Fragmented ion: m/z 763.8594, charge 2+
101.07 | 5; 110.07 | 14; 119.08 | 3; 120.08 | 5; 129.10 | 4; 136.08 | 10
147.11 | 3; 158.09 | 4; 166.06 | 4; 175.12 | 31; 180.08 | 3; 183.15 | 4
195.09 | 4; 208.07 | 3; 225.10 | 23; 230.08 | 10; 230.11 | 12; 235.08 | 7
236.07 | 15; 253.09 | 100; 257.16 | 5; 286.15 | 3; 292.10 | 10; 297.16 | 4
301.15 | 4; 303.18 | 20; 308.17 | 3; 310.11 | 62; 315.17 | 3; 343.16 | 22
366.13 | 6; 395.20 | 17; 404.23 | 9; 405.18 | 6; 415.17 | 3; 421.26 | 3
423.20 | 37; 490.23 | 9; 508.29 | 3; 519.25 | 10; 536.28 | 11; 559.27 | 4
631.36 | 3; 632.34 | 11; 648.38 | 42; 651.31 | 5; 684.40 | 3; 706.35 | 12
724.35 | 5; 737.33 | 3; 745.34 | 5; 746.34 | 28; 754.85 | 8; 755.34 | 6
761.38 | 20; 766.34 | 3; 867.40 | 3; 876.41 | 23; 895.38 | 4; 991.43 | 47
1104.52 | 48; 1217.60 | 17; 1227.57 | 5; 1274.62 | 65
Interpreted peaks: {"175.12": "y_1", "303.18": "y_2", "519.25": "y_4", "632.34": "y_5", "761.38": "y_6", "876.41": "y_7", "991.43": "y_8", "1104.52": "y_9", "1217.60": "y_10", "1274.62": "y_11", "706.35": "y_12++", "253.09": "b_2", "310.11": "b_3", "423.20": "b_4", "536.28": "b_5", "651.31": "b_6", "766.34": "b_7", "895.38": "b_8", "158.09": "y_1-NH3", "286.15": "y_2-NH3", "235.08": "b_2-H2O", "292.10": "b_3-H2O", "225.10": "a_2", "395.20": "a_4", "508.29": "a_5", "754.85": "precursor-H2O++", "755.34": "precursor-NH3++", "308.17": "int(HGL)", "421.26": "int(HGLI)", "101.07": "immonium Q", "110.07": "immonium H"}
Rank 1: DHGLIDDEISEQR, probability 0.99
Modified residues: none | Precursor mass error: +2.2 ppm | Explained intensity: 72% | Bonds covered: 11 of 12 | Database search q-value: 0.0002 | Precursor neutral mass: 1525.704 Da

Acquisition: Proteins were proteolysed with trypsin. The measurements were made on Q Exactive.